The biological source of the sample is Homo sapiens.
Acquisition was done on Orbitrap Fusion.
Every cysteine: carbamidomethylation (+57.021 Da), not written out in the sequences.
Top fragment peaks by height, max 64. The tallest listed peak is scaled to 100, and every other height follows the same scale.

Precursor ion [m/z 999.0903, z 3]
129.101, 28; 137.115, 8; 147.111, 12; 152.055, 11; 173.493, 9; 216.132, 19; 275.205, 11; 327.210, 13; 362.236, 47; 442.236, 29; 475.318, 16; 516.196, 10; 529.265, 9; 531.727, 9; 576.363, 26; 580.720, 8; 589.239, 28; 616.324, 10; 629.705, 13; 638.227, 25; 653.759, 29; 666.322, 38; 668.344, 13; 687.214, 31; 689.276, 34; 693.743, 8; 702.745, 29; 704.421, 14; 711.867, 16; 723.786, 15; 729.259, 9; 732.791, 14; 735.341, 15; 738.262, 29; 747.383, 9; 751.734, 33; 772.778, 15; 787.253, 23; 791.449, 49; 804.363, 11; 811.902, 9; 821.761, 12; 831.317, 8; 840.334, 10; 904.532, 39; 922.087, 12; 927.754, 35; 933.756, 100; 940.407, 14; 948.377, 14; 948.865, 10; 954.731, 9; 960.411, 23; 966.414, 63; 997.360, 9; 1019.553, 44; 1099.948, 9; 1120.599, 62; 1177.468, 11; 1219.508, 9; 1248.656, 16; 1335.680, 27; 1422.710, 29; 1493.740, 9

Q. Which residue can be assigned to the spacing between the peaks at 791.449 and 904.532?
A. That is a gap of 113.083, so it matches leucine or isoleucine (L/I) (residue mass 113.084).

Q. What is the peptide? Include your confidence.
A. GLRDSHS[Phospho]S[Phospho]EEDEASSQTDLSQTISKK (95%)

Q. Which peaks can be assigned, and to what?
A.
m/z 129.10: y1-H2O
m/z 147.11: y1
m/z 216.13: internal SK
m/z 275.21: y2
m/z 327.21: b3
m/z 362.24: y3
m/z 442.24: b4
m/z 475.32: y4
m/z 516.20: b9-H3PO4 2+
m/z 529.27: b5
m/z 576.36: y5
m/z 580.72: b10-H3PO4 2+
m/z 616.32: y11-NH3 2+
m/z 629.71: b10 2+
m/z 638.23: b11-H3PO4 2+
m/z 666.32: b6
m/z 668.34: y12 2+
m/z 687.21: b11 2+
m/z 702.75: b12-H3PO4 2+
m/z 704.42: y6
m/z 711.87: y13 2+
m/z 735.34: b7-H3PO4
m/z 738.26: b13-H3PO4 2+
m/z 747.38: y14 2+
m/z 751.73: b12 2+
m/z 787.25: b13 2+
m/z 791.45: y7
m/z 811.90: y15 2+
m/z 821.76: b14-H2O 2+
m/z 904.53: y8
m/z 966.41: precursor-H3PO4 3+
m/z 997.36: b18-H3PO4 2+
m/z 1019.55: y9
m/z 1120.60: y10
m/z 1248.66: y11
m/z 1335.68: y12
m/z 1422.71: y13
m/z 1493.74: y14

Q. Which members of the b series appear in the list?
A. b3, b4, b5, b6, b10, b11, b12 and b13.

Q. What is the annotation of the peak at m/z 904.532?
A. The m/z 904.532 peak is y8, meaning the last 8 residues (LSQTISKK), charge 1+.

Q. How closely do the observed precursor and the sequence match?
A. With a calculated m/z of 999.0904, the error comes to -0.1 ppm.

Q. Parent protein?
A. Torsin-1A-interacting protein 1 (TOR1AIP1, Q5JTV8), residues 150 to 175.